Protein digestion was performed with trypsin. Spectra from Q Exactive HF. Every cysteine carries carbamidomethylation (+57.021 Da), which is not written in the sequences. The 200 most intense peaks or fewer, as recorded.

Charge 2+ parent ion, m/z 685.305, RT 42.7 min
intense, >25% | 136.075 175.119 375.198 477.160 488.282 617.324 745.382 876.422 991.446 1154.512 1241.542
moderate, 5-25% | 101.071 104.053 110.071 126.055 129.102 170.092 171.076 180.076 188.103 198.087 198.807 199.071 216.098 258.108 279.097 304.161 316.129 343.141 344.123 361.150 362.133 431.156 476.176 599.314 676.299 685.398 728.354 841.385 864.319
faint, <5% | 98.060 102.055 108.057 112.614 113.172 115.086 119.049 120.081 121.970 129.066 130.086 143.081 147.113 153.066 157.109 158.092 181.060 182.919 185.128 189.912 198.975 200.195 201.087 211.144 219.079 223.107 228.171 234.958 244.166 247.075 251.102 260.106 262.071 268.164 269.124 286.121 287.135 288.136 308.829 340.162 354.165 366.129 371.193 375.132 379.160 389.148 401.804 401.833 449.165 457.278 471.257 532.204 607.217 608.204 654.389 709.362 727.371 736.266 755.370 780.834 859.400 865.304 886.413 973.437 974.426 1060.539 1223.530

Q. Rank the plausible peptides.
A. QSYDMQELAER (prob. 0.99)

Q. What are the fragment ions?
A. y7 at 876.422, y8 at 991.446, y9 at 1154.512, y6 at 745.382, immonium Y at 136.075, y5 at 617.324, y4 at 488.282, b4-NH3 at 477.160, y10 at 1241.542, y1 at 175.119, y3 at 375.198, b2-H2O at 198.087, b4-H2O at 476.176, y6-NH3 at 728.354, internal-YD at 279.097, a1 at 101.071, precursor-H2O++ at 676.299, y2 at 304.161, b7-H2O at 864.319, b2 at 216.098, a2 at 188.103, b3-NH3 at 362.133, y5-H2O at 599.314, b3-H2O at 361.150, b2-NH3 at 199.071, immonium M at 104.053, internal-QE at 258.108, internal-DM-CO at 219.079, b6-NH3 at 736.266, b7-NH3 at 865.304, y8-NH3 at 974.426, b5-H2O at 607.217, y8-H2O at 973.437, y10-H2O at 1223.530, y6-H2O at 727.371, y7-NH3 at 859.400, y2-NH3 at 287.135, internal-SY-CO at 223.107, internal-MQE at 389.148, b3 at 379.160, internal-MQ at 260.106, y1-NH3 at 158.092, internal-SY at 251.102, internal-SYD at 366.129, y4-NH3 at 471.257, b5-NH3 at 608.204, internal-DM at 247.075, internal-DMQ at 375.132, internal-AE at 201.087, internal-QEL at 371.193, immonium E at 102.055, y1-H2O at 157.109, internal-LA at 185.128, y2-NH3 13C at 288.136

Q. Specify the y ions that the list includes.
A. y1, y2, y3, y4, y5, y6, y7, y8, y9 and y10.

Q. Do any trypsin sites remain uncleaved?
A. The peptide contains none.

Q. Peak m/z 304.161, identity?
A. That's y2 at m/z 304.161, in other words the last 2 residues (ER), charge 1+.

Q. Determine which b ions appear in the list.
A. b2 and b3.